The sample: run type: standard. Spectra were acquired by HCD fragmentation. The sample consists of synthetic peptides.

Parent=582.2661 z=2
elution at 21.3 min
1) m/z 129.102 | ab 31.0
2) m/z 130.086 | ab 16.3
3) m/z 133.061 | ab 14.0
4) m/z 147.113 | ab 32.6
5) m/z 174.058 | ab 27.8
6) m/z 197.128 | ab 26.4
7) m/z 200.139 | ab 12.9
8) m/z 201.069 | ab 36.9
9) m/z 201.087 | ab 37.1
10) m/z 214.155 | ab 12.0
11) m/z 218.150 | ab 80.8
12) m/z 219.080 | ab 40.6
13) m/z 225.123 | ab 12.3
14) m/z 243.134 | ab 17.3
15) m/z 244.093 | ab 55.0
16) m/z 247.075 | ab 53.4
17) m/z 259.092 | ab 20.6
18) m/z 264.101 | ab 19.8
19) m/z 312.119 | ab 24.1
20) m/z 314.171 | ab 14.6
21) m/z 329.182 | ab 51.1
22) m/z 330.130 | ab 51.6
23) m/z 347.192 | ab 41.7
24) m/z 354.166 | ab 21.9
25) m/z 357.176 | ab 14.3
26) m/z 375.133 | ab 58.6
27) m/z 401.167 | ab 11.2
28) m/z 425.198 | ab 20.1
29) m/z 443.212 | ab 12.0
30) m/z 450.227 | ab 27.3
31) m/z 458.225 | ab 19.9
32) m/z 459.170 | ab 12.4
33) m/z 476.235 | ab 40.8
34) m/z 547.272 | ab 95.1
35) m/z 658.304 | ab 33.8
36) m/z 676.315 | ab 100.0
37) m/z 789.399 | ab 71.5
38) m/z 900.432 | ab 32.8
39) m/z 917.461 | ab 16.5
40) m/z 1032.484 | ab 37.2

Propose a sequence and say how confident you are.
MDQLEAEEAK
Match probability: 99%
Not ruled out: none in contention

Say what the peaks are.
{"147.113": "y1", "218.150": "y2", "347.192": "y3", "476.235": "y4", "547.272": "y5", "676.315": "y6", "789.399": "y7", "917.461": "y8", "1032.484": "y9", "247.075": "b2", "375.133": "b3", "129.102": "y1-H2O", "130.086": "y1-NH3", "200.139": "y2-H2O", "329.182": "y3-H2O", "458.225": "y4-H2O", "658.304": "y6-H2O", "900.432": "y8-NH3", "450.227": "y8-H2O 2+", "219.080": "a2", "201.087": "internal EA", "225.123": "internal LE-H2O", "243.134": "internal LE", "244.093": "internal DQ", "259.092": "internal EE", "312.119": "internal EAE-H2O", "314.171": "internal LEA", "330.130": "internal EAE", "357.176": "internal DQL", "401.167": "internal AEEA", "443.212": "internal LEAE", "459.170": "internal EAEE"}